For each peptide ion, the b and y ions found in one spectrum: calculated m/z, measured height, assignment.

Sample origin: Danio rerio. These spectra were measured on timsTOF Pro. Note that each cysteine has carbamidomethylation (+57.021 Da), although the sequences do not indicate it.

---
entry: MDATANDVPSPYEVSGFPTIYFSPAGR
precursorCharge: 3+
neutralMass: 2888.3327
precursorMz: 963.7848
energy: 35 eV
x: [318.112, 400.230, 419.159, 487.262, 490.197, 554.793, 604.240, 628.327, 634.331, 656.838, 700.354, 719.266, 797.394, 818.335, 910.478, 944.467, 987.983, 1002.420, 1011.526, 1036.510, 1086.044, 1108.579, 1255.647, 1262.536, 1312.668, 1391.578]
h: [58, 72, 53, 67, 18, 75, 38, 90, 36, 44, 42, 42, 88, 100, 90, 49, 21, 60, 43, 46, 71, 32, 14, 14, 12, 12]
ion: ["b3", "y4", "b4", "y5", "b5", "y10²⁺", "b6", "y11²⁺", "y6", "y12²⁺", "y13²⁺", "b7", "y7", "b8", "y8", "y17²⁺", "y18²⁺", "b10", "y9", "y19²⁺", "y20²⁺", "y10", "y11", "b12", "y12", "b13"]

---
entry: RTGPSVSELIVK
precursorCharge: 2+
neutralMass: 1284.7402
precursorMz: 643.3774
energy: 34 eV
x: [246.181, 315.178, 359.265, 412.230, 472.349, 499.262, 598.331, 601.392, 685.363, 688.424, 787.492, 814.405, 874.524, 927.489, 1028.599, 1040.573, 1129.646, 1139.642]
h: [80, 55, 47, 69, 61, 36, 14, 19, 81, 19, 17, 100, 39, 75, 17, 56, 16, 89]
ion: ["y2", "b3", "y3", "b4", "y4", "b5", "b6", "y5", "b7", "y6", "y7", "b8", "y8", "b9", "y10", "b10", "y11", "b11"]

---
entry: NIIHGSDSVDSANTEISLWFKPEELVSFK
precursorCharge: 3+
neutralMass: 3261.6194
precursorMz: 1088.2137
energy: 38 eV
x: [341.218, 381.213, 478.277, 737.358, 923.458, 948.504]
h: [85, 64, 79, 89, 19, 100]
ion: ["b3", "y3", "b4", "b7", "b9", "y8"]

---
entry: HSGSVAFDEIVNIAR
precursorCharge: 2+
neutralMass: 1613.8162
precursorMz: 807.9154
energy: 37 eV
x: [225.098, 282.120, 359.240, 369.152, 468.220, 473.283, 539.257, 572.352, 685.436, 686.326, 801.353, 814.478, 929.505, 1043.479, 1076.573, 1142.548, 1147.611, 1246.679, 1333.711, 1390.733]
h: [39, 19, 10, 50, 59, 43, 100, 20, 46, 61, 11, 20, 67, 26, 10, 9, 42, 28, 23, 12]
ion: ["b2", "b3", "y3", "b4", "b5", "y4", "b6", "y5", "y6", "b7", "b8", "y7", "y8", "b10", "y9", "b11", "y10", "y11", "y12", "y13"]

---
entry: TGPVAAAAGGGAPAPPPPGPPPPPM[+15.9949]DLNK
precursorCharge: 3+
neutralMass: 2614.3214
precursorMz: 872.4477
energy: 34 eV
x: [355.198, 374.240, 426.235, 561.287, 568.309, 638.324, 639.346, 686.850, 696.367, 735.376, 753.389, 783.903, 810.410, 867.948, 881.448, 903.466, 927.460, 960.488, 988.999, 1024.513, 1024.517, 1049.537, 1146.590, 1494.770]
h: [16, 29, 19, 29, 6, 36, 29, 42, 16, 37, 29, 100, 15, 39, 16, 28, 7, 18, 25, 31, 36, 38, 7, 23]
ion: ["b4", "y3", "b5", "y10²⁺", "b7", "y12²⁺", "b8", "y13²⁺", "b9", "y14²⁺", "b10", "y15²⁺", "b11", "y17²⁺", "b12", "y18²⁺", "y8", "y20²⁺", "y21²⁺", "y9", "y22²⁺", "b14", "b15", "b19"]